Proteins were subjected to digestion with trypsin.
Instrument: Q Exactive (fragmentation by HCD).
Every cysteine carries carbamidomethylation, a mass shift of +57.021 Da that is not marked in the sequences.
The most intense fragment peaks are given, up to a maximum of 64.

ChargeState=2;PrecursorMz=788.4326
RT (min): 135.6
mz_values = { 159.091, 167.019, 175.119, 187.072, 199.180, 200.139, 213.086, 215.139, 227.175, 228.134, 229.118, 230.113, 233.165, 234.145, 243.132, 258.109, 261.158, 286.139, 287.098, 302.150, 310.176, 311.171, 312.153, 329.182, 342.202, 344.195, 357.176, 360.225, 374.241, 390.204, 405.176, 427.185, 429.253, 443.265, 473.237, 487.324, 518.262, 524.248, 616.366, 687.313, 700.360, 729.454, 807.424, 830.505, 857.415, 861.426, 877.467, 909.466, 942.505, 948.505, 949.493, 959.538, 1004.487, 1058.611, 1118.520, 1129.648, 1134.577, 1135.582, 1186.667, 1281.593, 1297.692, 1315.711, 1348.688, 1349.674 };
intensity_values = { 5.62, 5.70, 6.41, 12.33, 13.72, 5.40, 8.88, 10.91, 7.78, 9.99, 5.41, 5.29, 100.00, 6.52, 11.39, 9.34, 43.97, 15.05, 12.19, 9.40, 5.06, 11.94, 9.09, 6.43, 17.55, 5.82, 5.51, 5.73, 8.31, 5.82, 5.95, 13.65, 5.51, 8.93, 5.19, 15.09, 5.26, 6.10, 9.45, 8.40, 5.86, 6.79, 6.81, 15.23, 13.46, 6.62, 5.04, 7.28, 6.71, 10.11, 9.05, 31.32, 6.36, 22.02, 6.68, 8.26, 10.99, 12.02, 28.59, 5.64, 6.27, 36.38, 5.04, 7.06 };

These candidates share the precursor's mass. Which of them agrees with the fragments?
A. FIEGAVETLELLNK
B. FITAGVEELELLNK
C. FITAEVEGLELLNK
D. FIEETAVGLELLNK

A. b and y ions with a match: 13 for A, 6 for B, 6 for C and 8 for D.

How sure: confident, 99%
Assignments: y(3) 374.241, y(4) 487.324, y(5) 616.366, y(6) 729.454, y(7) 830.505, y(8) 959.538, y(9) 1058.611, y(10) 1129.648, y(11) 1186.667, b(2) 261.158, b(3) 390.204, b(5) 518.262, b(12) 1315.711, b(9)-H2O 942.505, b(12)-H2O 1297.692, a(2) 233.165, int(EG) 187.072, int(LL-CO) 199.180, int(LN-CO) 200.139, int(TL) 215.139, int(LL) 227.175, int(LN) 228.134, int(VE) 229.118, int(IE) 243.132, int(EGA) 258.109, int(EGAV) 357.176
Another precursor seems to contribute: TQNTIPDVDVYNFGLYGEYR (3+), giving y(1) 175.119, b(2) 230.113, y(4) 524.248, y(5) 687.313, y(7) 857.415, y(8) 1004.487, y(10) 1281.593